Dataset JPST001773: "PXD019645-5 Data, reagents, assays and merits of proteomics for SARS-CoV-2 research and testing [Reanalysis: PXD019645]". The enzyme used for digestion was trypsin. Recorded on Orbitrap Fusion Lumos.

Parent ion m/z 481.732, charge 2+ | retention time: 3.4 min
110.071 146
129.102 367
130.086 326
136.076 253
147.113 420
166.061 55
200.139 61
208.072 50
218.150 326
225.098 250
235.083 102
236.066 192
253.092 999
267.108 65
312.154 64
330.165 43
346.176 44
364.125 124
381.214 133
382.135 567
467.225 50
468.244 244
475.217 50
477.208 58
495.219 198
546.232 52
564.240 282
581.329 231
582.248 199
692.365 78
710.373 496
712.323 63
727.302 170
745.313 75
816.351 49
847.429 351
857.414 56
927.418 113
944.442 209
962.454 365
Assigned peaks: b2 (253.09) | b3 (382.14) | y6 (710.37) | y1 (147.11) | y1-18 (129.10) | parent (962.45) | y7 (847.43) | y1-17 (130.09) | y2 (218.15) | b5-18 (564.24) | immonium Y (136.08) | a2 (225.10) | y4 (468.24) | y5 (581.33) | b5 (582.25) | b4 (495.22) | b6-18 (727.30) | immonium H (110.07) | y3 (381.21) | b3-18 (364.13) | b2-18 (235.08) | y6-18 (692.37) | b6 (745.31) | internal HE (267.11) | internal EIS-18 (312.15) | y2-18 (200.14) | b4-18 (477.21) | a4 (467.23) | b7 (816.35) | internal EIS (330.17)
Possible sequences:
#1 DHEISYAK	0.99
PTMs: none; Formula: C42H63N11O15; Theoretical neutral mass: 961.4505 Da; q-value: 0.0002; Observed mass: 961.449 Da